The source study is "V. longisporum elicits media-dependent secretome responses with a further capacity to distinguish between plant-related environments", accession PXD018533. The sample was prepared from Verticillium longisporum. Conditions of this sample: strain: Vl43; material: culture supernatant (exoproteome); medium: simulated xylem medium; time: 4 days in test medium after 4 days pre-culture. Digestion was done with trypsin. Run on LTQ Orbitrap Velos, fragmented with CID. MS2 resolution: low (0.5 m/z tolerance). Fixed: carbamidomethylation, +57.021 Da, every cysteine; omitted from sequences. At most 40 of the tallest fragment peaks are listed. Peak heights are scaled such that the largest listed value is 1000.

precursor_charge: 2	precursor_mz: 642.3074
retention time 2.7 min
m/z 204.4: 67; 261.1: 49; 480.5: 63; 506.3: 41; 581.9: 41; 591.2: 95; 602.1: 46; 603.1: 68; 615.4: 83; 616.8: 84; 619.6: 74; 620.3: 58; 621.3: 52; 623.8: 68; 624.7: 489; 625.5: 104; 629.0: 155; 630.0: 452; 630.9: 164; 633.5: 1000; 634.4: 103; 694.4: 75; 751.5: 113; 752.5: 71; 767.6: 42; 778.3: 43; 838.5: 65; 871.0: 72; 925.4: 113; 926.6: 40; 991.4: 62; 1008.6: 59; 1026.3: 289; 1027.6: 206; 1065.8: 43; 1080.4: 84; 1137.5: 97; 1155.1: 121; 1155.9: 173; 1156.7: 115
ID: KETSSGSTGTSGGK
Certainty: 99%
Runners-up: none
Explained intensity: 41%
Bond coverage: 9 of 13
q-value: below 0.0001
Observed mass: 1282.600 Da
Fragment ions:
  261.1 y3
  506.3 y6
  633.5 precursor-H2O²⁺
  694.4 y8
  751.5 y9
  752.5 y9 M+1
  778.3 b8
  838.5 y10
  925.4 y11
  926.6 y11 M+1
  1008.6 y12-H2O
  1026.3 y12
  1080.4 b12
  1137.5 b13